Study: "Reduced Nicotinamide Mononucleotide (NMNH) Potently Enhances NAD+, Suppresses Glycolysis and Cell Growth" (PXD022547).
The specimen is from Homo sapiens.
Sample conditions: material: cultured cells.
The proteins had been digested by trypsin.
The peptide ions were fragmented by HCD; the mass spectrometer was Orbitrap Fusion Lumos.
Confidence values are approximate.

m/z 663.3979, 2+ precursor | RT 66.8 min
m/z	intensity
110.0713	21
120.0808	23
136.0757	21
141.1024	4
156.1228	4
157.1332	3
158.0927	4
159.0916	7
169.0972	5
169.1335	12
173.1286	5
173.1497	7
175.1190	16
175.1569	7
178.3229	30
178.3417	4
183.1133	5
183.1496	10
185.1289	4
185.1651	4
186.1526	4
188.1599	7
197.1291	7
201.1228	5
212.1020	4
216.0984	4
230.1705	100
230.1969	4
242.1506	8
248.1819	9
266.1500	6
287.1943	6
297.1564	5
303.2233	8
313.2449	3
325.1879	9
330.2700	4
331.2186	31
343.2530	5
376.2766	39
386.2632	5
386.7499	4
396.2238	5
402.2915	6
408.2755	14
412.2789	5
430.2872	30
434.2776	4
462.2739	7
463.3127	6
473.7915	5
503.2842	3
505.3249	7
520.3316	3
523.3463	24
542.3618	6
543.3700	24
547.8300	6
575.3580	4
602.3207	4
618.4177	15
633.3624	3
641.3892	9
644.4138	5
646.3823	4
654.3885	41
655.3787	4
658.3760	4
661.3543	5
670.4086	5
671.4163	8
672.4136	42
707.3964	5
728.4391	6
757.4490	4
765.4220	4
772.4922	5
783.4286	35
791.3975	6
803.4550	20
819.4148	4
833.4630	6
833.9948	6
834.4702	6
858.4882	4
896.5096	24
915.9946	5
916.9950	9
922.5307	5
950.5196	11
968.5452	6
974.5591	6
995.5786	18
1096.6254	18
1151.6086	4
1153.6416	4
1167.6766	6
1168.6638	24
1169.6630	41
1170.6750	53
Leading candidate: (+229.16)-TVIEMFK(+229.16) (very strong)
Modified residues: a TMT 6/10/11-plex tag on the N-terminus and a TMT 6/10/11-plex tag on K7; Mass error: -1.4 ppm; Explained intensity: 44%; Bonds covered: 6 of 6; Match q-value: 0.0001; Protein: Histone-lysine N-methyltransferase EHMT1 (EHMT1, Q9H9B1); Residues: 311-317; Taxon: Homo sapiens
Marked peaks: 120.0808: imm. F; 230.1705: whole tag; 303.2233: a1; 331.2186: b1; 376.2766: y1; 402.2915: a2; 412.2789: b2-18; 430.2872: b2; 523.3463: y2; 543.3700: b3; 654.3885: y3; 672.4136: b4; 765.4220: y4-18; 783.4286: y4; 803.4550: b5; 896.5096: y5; 922.5307: a6; 950.5196: b6; 995.5786: y6